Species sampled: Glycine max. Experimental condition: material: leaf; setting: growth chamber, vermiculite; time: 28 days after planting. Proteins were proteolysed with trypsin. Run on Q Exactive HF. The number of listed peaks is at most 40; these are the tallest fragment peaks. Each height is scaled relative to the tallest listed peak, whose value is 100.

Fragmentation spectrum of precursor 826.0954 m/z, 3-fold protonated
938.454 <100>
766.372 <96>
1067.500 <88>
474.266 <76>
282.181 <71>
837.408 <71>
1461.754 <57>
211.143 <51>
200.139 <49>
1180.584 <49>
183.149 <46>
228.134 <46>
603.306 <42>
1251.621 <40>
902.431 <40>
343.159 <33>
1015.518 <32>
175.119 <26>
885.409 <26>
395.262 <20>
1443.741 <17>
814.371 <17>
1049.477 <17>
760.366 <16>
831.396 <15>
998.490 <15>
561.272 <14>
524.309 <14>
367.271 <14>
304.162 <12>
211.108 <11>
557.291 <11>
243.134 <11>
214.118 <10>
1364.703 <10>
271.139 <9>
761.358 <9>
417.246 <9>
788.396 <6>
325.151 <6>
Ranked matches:
#1 NLDFAQAAALPLAIETAYEGLER, very high, 99%
Molecular formula: C111H174N28O36
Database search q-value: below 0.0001
Source protein: Enoyl reductase (ER) domain-containing protein (LOC100780585, I1N1G8)
Protein positions: 208-230
Species: Glycine max
Order not shown by the fragments: N1-L2, F4-A7
Marked peaks:
| m/z | ion |
|---|---|
| 175.12 | y1+ |
| 304.16 | y2+ |
| 417.25 | y3+ |
| 474.27 | y4+ |
| 603.31 | y5+ |
| 766.37 | y6+ |
| 837.41 | y7+ |
| 938.45 | y8+ |
| 1067.50 | y9+ |
| 1180.58 | y10+ |
| 1251.62 | y11+ |
| 1364.70 | y12+ |
| 1461.75 | y13+ |
| 228.13 | b2+ |
| 343.16 | b3+ |
| 760.37 | b7+ |
| 831.40 | b8+ |
| 902.43 | b9+ |
| 1015.52 | b10+ |
| 1443.74 | y13-H2O+ |
| 211.11 | b2-NH3+ |
| 325.15 | b3-H2O+ |
| 814.37 | b8-NH3+ |
| 885.41 | b9-NH3+ |
| 998.49 | b10-NH3+ |
| 200.14 | a2+ |
| 183.15 | int. LP-CO |
| 211.14 | int. LP |
| 214.12 | int. AAA |
| 243.13 | int. IE |
| 271.14 | int. AQA |
| 282.18 | int. ALP |
| 395.26 | int. ALPL |
| 524.31 | int. PLAIE |